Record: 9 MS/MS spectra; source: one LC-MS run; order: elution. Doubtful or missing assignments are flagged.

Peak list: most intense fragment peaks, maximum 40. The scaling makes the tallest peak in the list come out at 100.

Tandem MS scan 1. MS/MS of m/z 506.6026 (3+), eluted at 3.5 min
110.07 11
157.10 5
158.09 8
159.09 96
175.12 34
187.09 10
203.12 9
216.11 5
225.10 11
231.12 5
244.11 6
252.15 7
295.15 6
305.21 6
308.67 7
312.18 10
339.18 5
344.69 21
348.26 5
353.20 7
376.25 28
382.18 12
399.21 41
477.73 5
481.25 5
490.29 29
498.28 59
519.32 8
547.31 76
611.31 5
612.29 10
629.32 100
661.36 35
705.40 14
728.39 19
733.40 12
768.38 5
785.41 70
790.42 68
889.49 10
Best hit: (+304.21)-ANGWGVMVSHR - 99%
Elemental formula: C60[13C]7H105N19[15N]2O17S | Mass error: -2.2 ppm
Assigned peaks:
175.12 y1
312.18 y2
399.21 y3
498.28 y4
629.32 y5
728.39 y6
785.41 y7
376.25 b1
490.29 b2
547.31 b3
733.40 b4
790.42 b5
889.49 b6
158.09 y1-NH3
295.15 y2-NH3
382.18 y3-NH3
481.25 y4-NH3
611.31 y5-H2O
612.29 y5-NH3
768.38 y7-NH3
477.73 y8-NH3++
348.26 a1
519.32 a3
705.40 a4
157.10 int GV
203.12 int VM-CO
216.11 int GW-CO
225.10 int SH
231.12 int VM
244.11 int GW
110.07 Imm-H
159.09 Imm-W
305.21 intact tag

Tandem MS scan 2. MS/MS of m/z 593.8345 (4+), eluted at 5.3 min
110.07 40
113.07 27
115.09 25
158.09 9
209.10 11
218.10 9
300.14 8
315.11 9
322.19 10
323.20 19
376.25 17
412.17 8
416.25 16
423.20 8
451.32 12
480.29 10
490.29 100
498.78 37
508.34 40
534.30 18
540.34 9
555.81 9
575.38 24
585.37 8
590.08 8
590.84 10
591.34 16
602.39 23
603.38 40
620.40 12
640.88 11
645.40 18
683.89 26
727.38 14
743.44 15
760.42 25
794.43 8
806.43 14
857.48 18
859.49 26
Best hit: (+304.21)-ANIRN(+0.98)MSVIAHVDHGK(+304.21) via the M+1 peak - 80% / (+304.21)-AN(+0.98)IRNMSVIAHVDHGK(+304.21) via the M+1 peak - 5%
Assigned peaks (best match):
451.32 y1
508.34 y2
645.40 y3
323.20 y3++
760.42 y4
859.49 y5
498.78 y6++
534.30 y7++
590.84 y8++
683.89 y10++
376.25 b1
490.29 b2
603.38 b3
585.37 b3-H2O
857.48 b5-NH3
575.38 a3
209.10 int AH
322.19 int IAH
423.20 int AHVD
110.07 Imm-H
591.34 y8++ isotope

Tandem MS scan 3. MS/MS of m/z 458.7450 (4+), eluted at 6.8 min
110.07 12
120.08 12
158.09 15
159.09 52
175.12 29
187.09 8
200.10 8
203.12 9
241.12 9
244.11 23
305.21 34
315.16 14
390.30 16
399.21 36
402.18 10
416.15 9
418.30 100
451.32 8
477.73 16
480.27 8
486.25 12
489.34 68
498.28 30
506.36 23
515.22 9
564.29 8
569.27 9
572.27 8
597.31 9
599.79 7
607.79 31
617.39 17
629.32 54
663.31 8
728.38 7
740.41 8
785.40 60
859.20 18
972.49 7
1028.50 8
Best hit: (+304.21)-LAQAN(+0.98)GWGVMVSHR via the M+1 peak - 90%
Elemental formula: C74[13C]7H128N22[15N]2O22S
Assigned peaks:
175.12 y1
399.21 y3
498.28 y4
629.32 y5
315.16 y5++
728.38 y6
785.40 y7
486.25 y8++
1028.50 y9
572.27 y10++
607.79 y11++
418.30 b1
489.34 b2
617.39 b3
158.09 y1-NH3
480.27 y4-H2O
477.73 y8-NH3++
663.31 y12-NH3++
390.30 a1
200.10 int AQ
244.11 int GW
416.15 int N(+0.98)GWG
110.07 Imm-H
159.09 Imm-W
305.21 intact tag

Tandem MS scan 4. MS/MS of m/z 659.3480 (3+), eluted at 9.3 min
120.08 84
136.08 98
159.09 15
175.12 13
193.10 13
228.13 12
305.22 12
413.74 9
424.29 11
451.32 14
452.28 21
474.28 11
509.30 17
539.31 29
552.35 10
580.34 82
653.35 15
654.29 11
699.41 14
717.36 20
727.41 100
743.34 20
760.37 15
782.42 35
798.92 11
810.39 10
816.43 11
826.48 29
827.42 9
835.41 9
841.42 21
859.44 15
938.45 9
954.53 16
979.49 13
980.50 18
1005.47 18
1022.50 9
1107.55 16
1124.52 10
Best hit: (+304.21)-GFAFVQYVNER(+0.98)NAR - 50% / (+304.21)-GFAFVQYVN(+0.98)ERNAR - 25% / (+304.21)-GFAFVQYVNERN(+0.98)AR - 10% / something unlisted - 15%
Assigned peaks (best match):
175.12 y1
760.37 y6
859.44 y7
1022.50 y8
509.30 b2
580.34 b3
727.41 b4
826.48 b5
954.53 b6
743.34 y6-NH3
841.42 y7-H2O
1005.47 y8-NH3
552.35 a3
699.41 a4
228.13 int VQ
120.08 Imm-F
136.08 Imm-Y
305.22 intact tag

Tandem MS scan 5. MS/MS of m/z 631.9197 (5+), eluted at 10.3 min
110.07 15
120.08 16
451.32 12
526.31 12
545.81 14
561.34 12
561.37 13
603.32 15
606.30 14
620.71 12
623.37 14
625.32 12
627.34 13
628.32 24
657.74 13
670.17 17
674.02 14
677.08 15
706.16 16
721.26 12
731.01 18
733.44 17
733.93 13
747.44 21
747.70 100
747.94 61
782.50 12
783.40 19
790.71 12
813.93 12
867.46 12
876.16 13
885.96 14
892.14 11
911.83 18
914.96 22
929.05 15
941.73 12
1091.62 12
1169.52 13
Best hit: (+304.21)-EVVFNC(+57.02)YC(+57.02)GDVIGWTPDSSTLK(+304.21) - 15% / (+304.21)-GAHN(+0.98)GQGLGNAFLSHISAC(+57.02)DGIFHLTR - 15% / something unlisted - 70%
Assigned peaks (best match):
451.32 y1
526.31 y7++
628.32 prec-H2O^5
120.08 Imm-F

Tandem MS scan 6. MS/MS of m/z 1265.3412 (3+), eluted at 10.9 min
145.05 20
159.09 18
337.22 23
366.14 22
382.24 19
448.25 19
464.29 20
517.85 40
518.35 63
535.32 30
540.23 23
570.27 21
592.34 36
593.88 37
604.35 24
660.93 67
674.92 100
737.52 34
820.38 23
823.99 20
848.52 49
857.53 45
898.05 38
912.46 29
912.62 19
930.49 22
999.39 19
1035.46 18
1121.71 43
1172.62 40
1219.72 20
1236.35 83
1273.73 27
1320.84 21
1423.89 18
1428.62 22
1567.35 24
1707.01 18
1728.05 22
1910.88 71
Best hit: (+304.21)-K(+304.21)PSLSVQPGPIVAPEETLTLQC(+57.02)GSDAGYNR via the M+1 peak - 60% / something unlisted - 40%
Assigned peaks:
999.39 y9
1910.88 y17
737.52 b1
517.85 b4++
1121.71 b5
674.92 b7++
848.52 b11-NH3++
898.05 b12-NH3++
464.29 int PGPIV
535.32 int PGPIVA
570.27 int PEETL
518.35 b4++ isotope

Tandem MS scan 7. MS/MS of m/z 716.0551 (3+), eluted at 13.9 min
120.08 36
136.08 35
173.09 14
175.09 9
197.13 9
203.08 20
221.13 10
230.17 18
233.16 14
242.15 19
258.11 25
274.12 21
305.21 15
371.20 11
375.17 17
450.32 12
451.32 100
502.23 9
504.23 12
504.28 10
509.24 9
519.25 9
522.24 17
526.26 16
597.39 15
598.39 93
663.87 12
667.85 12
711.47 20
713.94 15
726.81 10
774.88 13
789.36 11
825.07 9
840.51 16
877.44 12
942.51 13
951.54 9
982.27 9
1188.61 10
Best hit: MAATFIGNSTAIQELFK(+304.21) - 99%
Elemental formula: C91[13C]7H157N21[15N]2O28S | Mass error: -1.4 ppm
Assigned peaks:
451.32 y1
598.39 y2
711.47 y3
840.51 y4
203.08 b2
274.12 b3
375.17 b4
522.24 b5
951.54 y5-NH3
504.23 b5-H2O
789.36 b8-NH3
175.09 a2
173.09 int AT
242.15 int IQ
258.11 int QE
371.20 int IQE
120.08 Imm-F
305.21 intact tag

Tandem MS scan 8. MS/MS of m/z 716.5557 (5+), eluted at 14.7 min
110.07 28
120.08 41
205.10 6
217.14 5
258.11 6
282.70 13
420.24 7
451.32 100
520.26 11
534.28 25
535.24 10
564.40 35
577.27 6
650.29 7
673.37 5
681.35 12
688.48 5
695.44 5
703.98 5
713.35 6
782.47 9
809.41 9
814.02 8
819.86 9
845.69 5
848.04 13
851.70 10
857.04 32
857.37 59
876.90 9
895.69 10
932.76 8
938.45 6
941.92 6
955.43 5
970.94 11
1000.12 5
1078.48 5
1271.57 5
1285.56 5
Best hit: (+304.21)-DNFQETMEAMHIMGFSHEEILSMLK(+304.21) via the M+2 peak - 99%
Elemental formula: C144[13C]14H248N34[15N]4O47S4
Assigned peaks:
451.32 y1
564.40 y2
282.70 y2++
695.44 y3
782.47 y4
420.24 b1
534.28 b2
681.35 b3
809.41 b4
938.45 b5
819.86 b11++
941.92 b13++
814.02 b18+++
857.04 b19+++
1078.48 b16-H2O++
258.11 int QE
110.07 Imm-H
120.08 Imm-F
857.37 b19+++ isotope

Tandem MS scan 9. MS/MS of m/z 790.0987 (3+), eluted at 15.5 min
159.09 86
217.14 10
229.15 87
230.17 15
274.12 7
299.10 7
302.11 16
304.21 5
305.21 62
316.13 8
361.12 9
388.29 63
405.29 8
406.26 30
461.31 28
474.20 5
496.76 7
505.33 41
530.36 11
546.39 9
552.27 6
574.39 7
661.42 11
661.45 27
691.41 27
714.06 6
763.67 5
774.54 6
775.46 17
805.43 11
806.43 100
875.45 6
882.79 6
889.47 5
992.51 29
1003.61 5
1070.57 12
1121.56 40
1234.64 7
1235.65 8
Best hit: (+304.21)-TVWDWELMNDIK(+304.21)PI - 99%
Elemental formula: C98[13C]14H172N20[15N]4O29S | Mass error: -2.2 ppm
Assigned peaks:
229.15 y2
661.45 y3
774.54 y4
1003.61 y6
406.26 b1
505.33 b2
691.41 b3
806.43 b4
992.51 b5
1121.56 b6
1234.64 b7
1070.57 b12++
274.12 int WD-CO
302.11 int WD
316.13 int WE
361.12 int MND
474.20 int LMND
530.36 int K(+304.21)P
546.39 int IK(+304.21)
661.42 int DIK(+304.21)
775.46 int NDIK(+304.21)
159.09 Imm-W
305.21 intact tag
1235.65 b7 isotope

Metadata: Organism: Homo sapiens. Sample conditions: run type: fraction series; material: spinal cord tissue; extract: high-pH reversed-phase peptide fraction; fraction: 05. For digestion, trypsin was used. Peptides were fragmented with HCD and the spectra were recorded on Orbitrap Astral.